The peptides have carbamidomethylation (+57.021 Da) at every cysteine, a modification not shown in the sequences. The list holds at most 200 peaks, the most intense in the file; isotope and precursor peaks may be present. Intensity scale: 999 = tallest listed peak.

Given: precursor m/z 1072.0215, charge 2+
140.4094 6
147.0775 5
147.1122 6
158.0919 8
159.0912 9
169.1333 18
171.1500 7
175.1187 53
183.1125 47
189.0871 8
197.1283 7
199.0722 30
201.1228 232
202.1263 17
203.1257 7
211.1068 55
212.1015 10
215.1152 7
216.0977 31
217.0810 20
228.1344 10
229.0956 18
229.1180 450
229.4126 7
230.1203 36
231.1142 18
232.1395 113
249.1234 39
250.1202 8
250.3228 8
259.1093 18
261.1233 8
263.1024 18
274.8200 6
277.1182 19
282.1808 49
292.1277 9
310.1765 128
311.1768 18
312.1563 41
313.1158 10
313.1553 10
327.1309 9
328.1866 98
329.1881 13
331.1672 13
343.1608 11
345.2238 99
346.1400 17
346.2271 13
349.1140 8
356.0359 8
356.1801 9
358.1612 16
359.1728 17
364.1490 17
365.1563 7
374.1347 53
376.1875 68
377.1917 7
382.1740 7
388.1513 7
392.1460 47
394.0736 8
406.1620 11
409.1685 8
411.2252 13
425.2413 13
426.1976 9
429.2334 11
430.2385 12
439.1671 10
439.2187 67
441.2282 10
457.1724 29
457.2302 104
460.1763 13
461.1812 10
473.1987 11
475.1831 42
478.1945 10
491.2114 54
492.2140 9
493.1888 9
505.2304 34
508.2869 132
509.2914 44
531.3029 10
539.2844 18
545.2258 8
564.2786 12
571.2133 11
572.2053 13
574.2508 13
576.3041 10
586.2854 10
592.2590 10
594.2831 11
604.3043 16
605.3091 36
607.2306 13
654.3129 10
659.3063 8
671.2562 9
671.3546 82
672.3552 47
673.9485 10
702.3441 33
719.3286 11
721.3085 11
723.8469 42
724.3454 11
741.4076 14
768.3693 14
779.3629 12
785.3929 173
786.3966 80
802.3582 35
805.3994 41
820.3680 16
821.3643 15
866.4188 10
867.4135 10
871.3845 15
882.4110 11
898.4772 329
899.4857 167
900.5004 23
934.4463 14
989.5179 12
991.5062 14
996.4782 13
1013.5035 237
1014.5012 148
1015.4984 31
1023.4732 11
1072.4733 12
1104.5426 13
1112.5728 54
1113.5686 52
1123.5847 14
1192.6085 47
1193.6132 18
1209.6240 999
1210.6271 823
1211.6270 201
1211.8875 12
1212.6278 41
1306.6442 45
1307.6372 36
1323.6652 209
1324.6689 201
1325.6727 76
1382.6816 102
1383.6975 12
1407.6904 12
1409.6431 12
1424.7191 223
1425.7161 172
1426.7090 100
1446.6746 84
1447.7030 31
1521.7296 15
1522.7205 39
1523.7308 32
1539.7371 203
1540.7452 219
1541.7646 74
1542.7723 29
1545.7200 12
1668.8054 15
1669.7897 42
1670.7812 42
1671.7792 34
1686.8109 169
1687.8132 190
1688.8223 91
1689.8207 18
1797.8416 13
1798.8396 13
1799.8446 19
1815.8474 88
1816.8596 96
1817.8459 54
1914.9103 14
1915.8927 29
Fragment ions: 175.1187 (y1); 232.1395 (y2); 345.2238 (y3); 508.2869 (y4); 671.3546 (y5); 785.3929 (y6); 898.4772 (y7); 1013.5035 (y8); 1112.5728 (y9); 1209.6240 (y10); 1323.6652 (y11); 1424.7191 (y12); 1539.7371 (y13); 1686.8109 (y14); 1815.8474 (y15); 1914.9103 (y16); 229.1180 (b2); 328.1866 (b3); 457.2302 (b4); 719.3286 (b6); 820.3680 (b7); 158.0919 (y1-NH3); 215.1152 (y2-NH3); 768.3693 (y6-NH3); 996.4782 (y8-NH3); 1192.6085 (y10-NH3); 1306.6442 (y11-NH3); 1407.6904 (y12-NH3); 1521.7296 (y13-H2O); 1522.7205 (y13-NH3); 1668.8054 (y14-H2O); 1669.7897 (y14-NH3); 1797.8416 (y15-H2O); 211.1068 (b2-H2O); 310.1765 (b3-H2O); 439.2187 (b4-H2O); 586.2854 (b5-H2O); 802.3582 (b7-H2O); 201.1228 (a2); 429.2334 (a4); 169.1333 (internal-PV-CO); 189.0871 (internal-DT-CO); 197.1283 (internal-PV); 199.0722 (internal-DT-H2O); 212.1015 (internal-NP); 216.0977 (internal-TN); 217.0810 (internal-DT); 228.1344 (internal-LN); 249.1234 (internal-EF-CO); 259.1093 (internal-EF-H2O); 263.1024 (internal-FD); 277.1182 (internal-EF); 312.1563 (internal-PVD); 327.1309 (internal-YY); 343.1608 (internal-DLN); 346.1400 (internal-FDT-H2O); 364.1490 (internal-FDT); 374.1347 (internal-EFD-H2O); 376.1875 (internal-VEF); 392.1460 (internal-EFD); 425.2413 (internal-PVDL); 426.1976 (internal-NPVD); 478.1945 (internal-FDTN); 491.2114 (internal-VEFD); 493.1888 (internal-EFDT); 539.2844 (internal-PVDLN); 702.3441 (internal-PVDLNY); 202.1263 (a2 isotope); 230.1203 (b2 isotope); 311.1768 (b3-H2O isotope); 329.1881 (b3 isotope); 346.2271 (y3 isotope); 377.1917 (internal-VEF isotope); 492.2140 (internal-VEFD isotope); 509.2914 (y4 isotope); 672.3552 (y5 isotope); 786.3966 (y6 isotope); 821.3643 (b7 isotope); 899.4857 (y7 isotope); 1014.5012 (y8 isotope); 1015.4984 (y8 2nd isotope); 1113.5686 (y9 isotope); 1193.6132 (y10-NH3 isotope); 1210.6271 (y10 isotope); 1211.6270 (y10 2nd isotope); 1212.6278 (y10 3rd isotope); 1307.6372 (y11-NH3 isotope); 1324.6689 (y11 isotope); 1325.6727 (y11 2nd isotope); 1425.7161 (y12 isotope); 1426.7090 (y12 2nd isotope); 1523.7308 (y13-NH3 isotope); 1540.7452 (y13 isotope); 1670.7812 (y14-NH3 isotope); 1671.7792 (y14-NH3 2nd isotope); 1687.8132 (y14 isotope); 1688.8223 (y14 2nd isotope); 1689.8207 (y14 3rd isotope); 1798.8396 (y15-H2O isotope); 1799.8446 (y15-H2O 2nd isotope); 1816.8596 (y15 isotope)
Proposed peptides: {"EVVEFDTNPVDLNYYLGR": 0.99}
Modifications: none
Elemental formula: C97H143N23O32
Calculated monoisotopic mass: 2142.0269 Da
Precursor mass error: +0.7 ppm
Explained intensity: 85%
Bond coverage: 16 of 17
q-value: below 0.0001
Order taken from the database: E1-V2

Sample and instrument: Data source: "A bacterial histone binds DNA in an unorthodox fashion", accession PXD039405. Sample details: organism: Bdellovibrio bacteriovorus; material: cells; extract: whole cell extract; method: Q Exactive, HCD, 120 min gradient. Cleaved with trypsin. Fragmentation | HCD.